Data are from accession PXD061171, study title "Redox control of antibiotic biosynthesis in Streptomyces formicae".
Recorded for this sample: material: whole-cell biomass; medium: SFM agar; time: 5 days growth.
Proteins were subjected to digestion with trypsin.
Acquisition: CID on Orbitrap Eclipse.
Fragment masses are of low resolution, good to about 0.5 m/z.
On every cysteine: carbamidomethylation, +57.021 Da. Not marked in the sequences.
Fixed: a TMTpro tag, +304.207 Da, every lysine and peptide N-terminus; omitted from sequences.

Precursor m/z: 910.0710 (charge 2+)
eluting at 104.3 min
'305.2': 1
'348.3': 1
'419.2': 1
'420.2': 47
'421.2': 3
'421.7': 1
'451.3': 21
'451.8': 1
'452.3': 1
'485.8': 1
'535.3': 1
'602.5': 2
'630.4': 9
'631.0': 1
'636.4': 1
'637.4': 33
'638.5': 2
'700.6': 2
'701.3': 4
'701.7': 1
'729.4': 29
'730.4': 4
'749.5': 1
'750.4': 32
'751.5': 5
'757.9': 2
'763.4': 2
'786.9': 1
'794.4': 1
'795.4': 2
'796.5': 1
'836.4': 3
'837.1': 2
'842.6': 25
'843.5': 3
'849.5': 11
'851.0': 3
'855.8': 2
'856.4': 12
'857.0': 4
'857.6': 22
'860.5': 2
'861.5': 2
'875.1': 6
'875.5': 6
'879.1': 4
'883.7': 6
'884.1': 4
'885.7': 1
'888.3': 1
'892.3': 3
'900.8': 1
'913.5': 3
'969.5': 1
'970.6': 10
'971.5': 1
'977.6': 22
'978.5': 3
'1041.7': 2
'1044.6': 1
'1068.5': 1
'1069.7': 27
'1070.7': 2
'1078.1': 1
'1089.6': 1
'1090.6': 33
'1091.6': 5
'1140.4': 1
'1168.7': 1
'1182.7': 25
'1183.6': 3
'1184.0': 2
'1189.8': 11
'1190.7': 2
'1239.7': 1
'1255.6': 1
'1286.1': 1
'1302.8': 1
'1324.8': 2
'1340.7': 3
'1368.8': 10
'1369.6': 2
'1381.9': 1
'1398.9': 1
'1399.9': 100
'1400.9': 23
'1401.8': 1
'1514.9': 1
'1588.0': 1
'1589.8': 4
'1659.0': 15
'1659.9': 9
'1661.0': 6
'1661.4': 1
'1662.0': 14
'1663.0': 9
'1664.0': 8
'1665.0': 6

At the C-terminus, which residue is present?
K, lysine.

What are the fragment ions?
| m/z | ion |
|---|---|
| 451.3 | y1 |
| 637.4 | y2 |
| 750.4 | y3 |
| 849.5 | y4 |
| 977.6 | y6 |
| 1090.6 | y7 |
| 1189.8 | y8 |
| 1399.9 | y10 |
| 420.2 | b1 |
| 630.4 | b3 |
| 729.4 | b4 |
| 842.6 | b5 |
| 913.5 | b6 |
| 970.6 | b7 |
| 1069.7 | b8 |
| 1182.7 | b9 |
| 1368.8 | b10 |
| 421.2 | b1+i |
| 638.5 | y2+i |
| 730.4 | b4+i |
| 751.5 | y3+i |
| 843.5 | b5+i |
| 971.5 | b7+i |
| 978.5 | y6+i |
| 1070.7 | b8+i |
| 1091.6 | y7+i |
| 1183.6 | b9+i |
| 1190.7 | y8+i |
| 1369.6 | b10+i |
| 1400.9 | y10+i |

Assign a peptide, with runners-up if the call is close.
DPLVLAGVLWK
Confidence: near certain

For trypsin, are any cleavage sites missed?
Missed sites: 0.

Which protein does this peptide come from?
DNA-directed RNA polymerase specialized sigma24 family protein (KY5_2215, A0A291Q6W4), residues 582 to 592.

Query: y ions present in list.
y1, y2, y3, y4, y6, y7, y8 and y10.

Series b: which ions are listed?
b1, b3, b4, b5, b6, b7, b8, b9 and b10.